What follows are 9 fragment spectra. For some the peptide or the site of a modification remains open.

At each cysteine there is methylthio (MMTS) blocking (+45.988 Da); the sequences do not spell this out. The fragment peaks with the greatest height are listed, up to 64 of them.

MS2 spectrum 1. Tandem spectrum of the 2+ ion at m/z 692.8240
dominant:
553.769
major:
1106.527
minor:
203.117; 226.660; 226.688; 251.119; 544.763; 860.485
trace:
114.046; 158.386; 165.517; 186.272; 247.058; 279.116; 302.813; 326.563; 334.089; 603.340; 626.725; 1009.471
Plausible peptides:
#1 FMPCSGLTGANIK (0.45)
#2 FMPCSGLTGANLK (0.45)
The sequence fits with Ile and with Leu.
Assigned peaks (first sequence): 247.058 -> internal PC; 251.119 -> a(2); 279.116 -> b(2); 334.089 -> internal PCS; 544.763 -> y(11)-H2O++; 553.769 -> y(11)++; 603.340 -> y(6); 860.485 -> y(9); 1009.471 -> y(10); 1106.527 -> y(11)

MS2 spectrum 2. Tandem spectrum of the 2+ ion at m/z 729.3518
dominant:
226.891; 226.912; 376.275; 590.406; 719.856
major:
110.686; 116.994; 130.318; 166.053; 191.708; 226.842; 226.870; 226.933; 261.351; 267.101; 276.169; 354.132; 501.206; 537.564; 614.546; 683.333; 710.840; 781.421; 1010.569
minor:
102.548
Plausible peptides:
#1 LSNTQGVVSAFSTM[Oxidation] (0.85)
Matched intensity: 25%
Protein match: ATP synthase peripheral stalk subunit OSCP, mitochondrial (ATP5PO, P48047)
Species: Homo sapiens
Assigned peaks: 166.053 -> y(1); 267.101 -> y(2); 354.132 -> y(3); 501.206 -> y(4); 683.333 -> b(7)-NH3; 781.421 -> b(8)-H2O

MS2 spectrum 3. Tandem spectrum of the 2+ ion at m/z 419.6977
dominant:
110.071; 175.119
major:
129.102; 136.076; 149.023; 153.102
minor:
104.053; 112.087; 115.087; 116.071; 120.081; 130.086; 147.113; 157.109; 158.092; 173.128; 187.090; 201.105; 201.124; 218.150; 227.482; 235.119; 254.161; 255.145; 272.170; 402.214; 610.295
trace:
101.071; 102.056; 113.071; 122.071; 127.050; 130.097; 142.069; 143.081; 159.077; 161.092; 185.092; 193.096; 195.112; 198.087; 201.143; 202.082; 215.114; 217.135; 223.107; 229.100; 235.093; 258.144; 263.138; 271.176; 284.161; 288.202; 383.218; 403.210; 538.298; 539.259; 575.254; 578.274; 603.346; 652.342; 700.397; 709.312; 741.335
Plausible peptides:
#1 PMASGYGR (0.98)
Matched intensity: 31%
Protein match: A-kinase anchor protein 8-like (AKAP8L, Q9ULX6)
Species: Homo sapiens
Assigned peaks: 104.053 -> immonium M; 112.087 -> immonium R-NH3; 136.076 -> immonium Y; 157.109 -> y(1)-H2O; 158.092 -> y(1)-NH3; 175.119 -> y(1); 201.105 -> a(2); 215.114 -> y(2)-NH3; 229.100 -> b(2); 539.259 -> y(5); 610.295 -> y(6); 741.335 -> y(7)

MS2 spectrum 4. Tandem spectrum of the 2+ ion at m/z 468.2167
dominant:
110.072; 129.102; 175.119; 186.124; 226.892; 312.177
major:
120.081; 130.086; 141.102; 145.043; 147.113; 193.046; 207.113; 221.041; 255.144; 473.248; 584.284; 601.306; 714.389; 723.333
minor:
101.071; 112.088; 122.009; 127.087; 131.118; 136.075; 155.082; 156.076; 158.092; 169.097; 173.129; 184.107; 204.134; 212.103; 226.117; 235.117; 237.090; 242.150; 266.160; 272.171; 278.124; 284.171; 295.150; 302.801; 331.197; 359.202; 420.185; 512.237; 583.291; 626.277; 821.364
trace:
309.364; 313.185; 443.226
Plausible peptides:
#1 CALQNSPR as its M+1 isotope (0.99)
Matched intensity: 33%
Protein match: Terminal uridylyltransferase 4 (TUT4, Q5TAX3)
Species: Homo sapiens
Assigned peaks: 101.071 -> immonium Q; 112.088 -> immonium R-NH3; 122.009 -> a(1); 158.092 -> y(1)-NH3; 175.119 -> y(1); 193.046 -> a(2); 221.041 -> b(2); 255.144 -> y(2)-NH3; 272.171 -> y(2); 313.185 -> internal ALQ; 359.202 -> y(3); 443.226 -> internal LQNS; 473.248 -> y(4); 583.291 -> y(5)-H2O; 584.284 -> y(5)-NH3; 601.306 -> y(5); 714.389 -> y(6)

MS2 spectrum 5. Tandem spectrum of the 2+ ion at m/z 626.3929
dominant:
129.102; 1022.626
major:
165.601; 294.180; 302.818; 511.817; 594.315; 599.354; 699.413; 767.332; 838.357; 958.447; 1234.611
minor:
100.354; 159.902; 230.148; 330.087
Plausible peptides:
#1 TKPLLPSQLVR (0.50)
Assigned peaks: 230.148 -> b(2); 511.817 -> y(9)++; 699.413 -> y(6); 1022.626 -> y(9)

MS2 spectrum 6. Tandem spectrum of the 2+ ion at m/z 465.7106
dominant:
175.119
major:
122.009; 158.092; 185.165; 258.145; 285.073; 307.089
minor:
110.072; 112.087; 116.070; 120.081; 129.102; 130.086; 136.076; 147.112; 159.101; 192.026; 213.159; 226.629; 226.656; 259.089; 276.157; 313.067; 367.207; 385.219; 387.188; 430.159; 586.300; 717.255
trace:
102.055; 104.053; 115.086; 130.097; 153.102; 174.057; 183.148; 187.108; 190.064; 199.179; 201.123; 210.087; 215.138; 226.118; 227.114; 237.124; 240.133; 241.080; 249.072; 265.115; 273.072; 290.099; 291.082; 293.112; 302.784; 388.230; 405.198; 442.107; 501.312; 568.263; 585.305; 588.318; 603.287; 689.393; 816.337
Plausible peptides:
#1 IVCYEEK as its M+1 isotope (0.99)
Matched intensity: 28%
Protein match: Translation initiation factor IF-2, mitochondrial (MTIF2, P46199)
Species: Homo sapiens
Assigned peaks: 102.055 -> immonium E; 129.102 -> y(1)-H2O; 130.086 -> y(1)-NH3; 136.076 -> immonium Y; 147.112 -> y(1); 185.165 -> a(2); 213.159 -> b(2); 258.145 -> y(2)-H2O; 276.157 -> y(2); 387.188 -> y(3)-H2O; 405.198 -> y(3); 442.107 -> internal CYE; 568.263 -> y(4); 717.255 -> y(5); 816.337 -> y(6)

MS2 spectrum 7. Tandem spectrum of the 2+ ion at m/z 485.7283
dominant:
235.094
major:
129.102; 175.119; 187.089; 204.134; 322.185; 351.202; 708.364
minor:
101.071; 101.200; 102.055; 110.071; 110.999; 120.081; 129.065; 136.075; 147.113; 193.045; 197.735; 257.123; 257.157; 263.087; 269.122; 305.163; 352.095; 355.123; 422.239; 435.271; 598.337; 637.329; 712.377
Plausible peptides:
#1 ICAGASAFGK (0.99)
Matched intensity: 53%
Protein match: Electron transfer flavoprotein subunit alpha, mitochondrial (ETFA, P13804)
Species: Homo sapiens
Assigned peaks: 101.071 -> internal AG-CO; 120.081 -> immonium F; 129.065 -> internal AG; 129.102 -> y(1)-H2O; 147.113 -> y(1); 204.134 -> y(2); 235.094 -> a(2); 263.087 -> b(2); 351.202 -> y(3); 422.239 -> y(4); 637.329 -> y(7); 708.364 -> y(8)

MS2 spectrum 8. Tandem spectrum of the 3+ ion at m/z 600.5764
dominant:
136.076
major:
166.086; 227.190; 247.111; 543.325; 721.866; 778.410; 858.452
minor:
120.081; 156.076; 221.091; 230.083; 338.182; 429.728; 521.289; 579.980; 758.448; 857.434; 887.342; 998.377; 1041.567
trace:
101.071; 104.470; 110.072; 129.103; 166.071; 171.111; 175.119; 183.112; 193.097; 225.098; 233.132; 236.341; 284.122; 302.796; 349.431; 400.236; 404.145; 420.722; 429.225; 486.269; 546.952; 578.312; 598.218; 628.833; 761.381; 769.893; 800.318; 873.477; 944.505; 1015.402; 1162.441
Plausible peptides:
#1 YGDGGSTFQSTTGHCVH (0.90)
Matched intensity: 27%
Protein match: Heterogeneous nuclear ribonucleoprotein H (HNRNPH1, P31943)
Species: Homo sapiens
Assigned peaks: 101.071 -> immonium Q; 110.072 -> immonium H; 120.081 -> immonium F; 136.076 -> immonium Y; 156.076 -> y(1); 193.097 -> a(2); 221.091 -> b(2); 404.145 -> y(3); 598.218 -> y(5); 800.318 -> y(7); 887.342 -> y(8); 998.377 -> y(9)-NH3; 1015.402 -> y(9)

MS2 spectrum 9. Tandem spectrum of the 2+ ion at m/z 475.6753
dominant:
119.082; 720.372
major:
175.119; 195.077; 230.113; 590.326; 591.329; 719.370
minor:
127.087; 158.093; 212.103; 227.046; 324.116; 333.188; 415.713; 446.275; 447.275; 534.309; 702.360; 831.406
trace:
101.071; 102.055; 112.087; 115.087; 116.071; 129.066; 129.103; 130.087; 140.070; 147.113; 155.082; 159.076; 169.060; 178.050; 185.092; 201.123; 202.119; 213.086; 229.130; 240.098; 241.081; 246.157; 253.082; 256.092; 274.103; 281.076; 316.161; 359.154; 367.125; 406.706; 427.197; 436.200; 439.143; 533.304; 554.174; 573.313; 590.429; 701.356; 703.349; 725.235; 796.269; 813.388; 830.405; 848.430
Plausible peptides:
#1 GPAGNN[Deamidated]DCR (0.70)
#2 GPAGN[Deamidated]NDCR (0.10)
Too few site-determining ions to place the modification firmly.
Assigned peaks (first sequence): 112.087 -> immonium R-NH3; 127.087 -> a(2); 155.082 -> b(2); 158.093 -> y(1)-NH3; 175.119 -> y(1); 324.116 -> y(2); 439.143 -> y(3); 554.174 -> y(4); 725.235 -> y(6); 796.269 -> y(7)

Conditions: Source species: Homo sapiens. The study introduces a peroxisome-targeted 3XHA epitope tag (PEROXO-Tag) and an anti-HA immunoprecipitation workflow for rapid isolation of peroxisomes from HEK293T cells, characterised by proteomics. Protease: trypsin. Spectrometer: Q Exactive HF-X.